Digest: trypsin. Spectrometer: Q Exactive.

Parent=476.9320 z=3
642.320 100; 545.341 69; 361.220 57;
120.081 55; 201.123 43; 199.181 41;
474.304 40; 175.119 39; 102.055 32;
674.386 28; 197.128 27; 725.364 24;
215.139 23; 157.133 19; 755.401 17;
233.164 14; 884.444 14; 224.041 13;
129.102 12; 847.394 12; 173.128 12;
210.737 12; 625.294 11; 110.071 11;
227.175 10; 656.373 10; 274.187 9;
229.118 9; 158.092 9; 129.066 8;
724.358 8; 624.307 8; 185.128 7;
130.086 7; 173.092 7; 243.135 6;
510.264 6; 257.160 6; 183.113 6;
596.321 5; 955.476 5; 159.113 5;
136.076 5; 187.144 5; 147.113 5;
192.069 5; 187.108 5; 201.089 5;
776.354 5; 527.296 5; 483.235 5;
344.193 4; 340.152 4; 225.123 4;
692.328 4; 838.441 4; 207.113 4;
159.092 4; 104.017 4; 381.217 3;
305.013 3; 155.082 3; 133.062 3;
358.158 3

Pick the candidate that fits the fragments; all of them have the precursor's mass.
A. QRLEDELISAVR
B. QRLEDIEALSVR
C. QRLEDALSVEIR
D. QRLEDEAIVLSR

QRLEDIEALSVR, candidate B. Ion matches (b and y): 6 for A, 11 for B, 3 for C and 5 for D.

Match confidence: 99%
Peak assignments:
102.06  immonium E
157.13  int. AL-CO
158.09  y(1)-NH3
159.11  int. SV-CO
173.09  int. EA-CO
173.13  int. LS-CO
175.12  y(1)
183.11  int. LS-H2O
185.13  int. AL
187.11  int. SV
201.09  int. EA
201.12  int. LS
215.14  int. LE-CO
225.12  int. LE-H2O
229.12  int. DI
243.14  int. LE
257.16  y(2)-NH3
274.19  y(2)
340.15  int. LED-H2O
344.19  y(3)-NH3
358.16  int. LED
361.22  y(3)
474.30  y(4)
510.26  b(4)-NH3
527.30  b(4)
545.34  y(5)
624.31  b(5)-H2O
625.29  b(5)-NH3
642.32  b(5)
656.37  y(6)-H2O
674.39  y(6)
755.40  b(6)
884.44  b(7)
955.48  b(8)